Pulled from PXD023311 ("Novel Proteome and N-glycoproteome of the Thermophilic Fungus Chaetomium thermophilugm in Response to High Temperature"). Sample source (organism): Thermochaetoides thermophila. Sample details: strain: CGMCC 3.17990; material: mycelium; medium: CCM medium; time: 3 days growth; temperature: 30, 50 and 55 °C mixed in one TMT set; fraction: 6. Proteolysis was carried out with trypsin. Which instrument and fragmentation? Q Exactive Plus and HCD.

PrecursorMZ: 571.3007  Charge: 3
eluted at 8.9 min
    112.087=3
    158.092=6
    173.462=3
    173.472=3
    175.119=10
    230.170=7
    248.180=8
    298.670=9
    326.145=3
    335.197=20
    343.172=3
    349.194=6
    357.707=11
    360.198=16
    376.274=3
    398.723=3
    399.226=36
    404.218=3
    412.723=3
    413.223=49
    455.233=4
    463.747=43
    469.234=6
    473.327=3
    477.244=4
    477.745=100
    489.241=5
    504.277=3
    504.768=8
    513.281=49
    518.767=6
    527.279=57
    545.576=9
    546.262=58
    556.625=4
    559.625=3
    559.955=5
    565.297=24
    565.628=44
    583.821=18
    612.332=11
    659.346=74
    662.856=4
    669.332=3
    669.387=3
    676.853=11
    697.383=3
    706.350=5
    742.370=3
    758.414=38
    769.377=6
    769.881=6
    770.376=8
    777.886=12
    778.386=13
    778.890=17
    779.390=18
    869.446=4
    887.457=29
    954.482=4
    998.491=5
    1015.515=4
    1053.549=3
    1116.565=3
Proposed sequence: (+229.16)-ATH(+57.02)TQEVLGEQGR
Probability correct: 75%
Alternatives: other, probability 25%
Measured neutral mass: 1710.880 Da
Interpreted peaks: 175.119 is y1, 360.198 is y3, 489.241 is y4, 546.262 is y5, 659.346 is y6, 758.414 is y7, 887.457 is y8, 1015.515 is y9, 1116.565 is y10, 706.350 is y12^2, 298.670 is b3^2, 697.383 is b4, 349.194 is b4^2, 413.223 is b5^2, 954.482 is b6, 477.745 is b6^2, 1053.549 is b7, 527.279 is b7^2, 583.821 is b8^2, 612.332 is b9^2, 676.853 is b10^2, 158.092 is y1-17, 343.172 is y3-17, 869.446 is y8-18, 998.491 is y9-17, 404.218 is b5-18^2, 469.234 is b6-17^2, 518.767 is b7-17^2, 669.387 is a4, 565.297 is precursor-18^3, 565.628 is precursor-17^3, 399.226 is int(EVLG), 112.087 is imm R-17, 230.170 is cleaved tag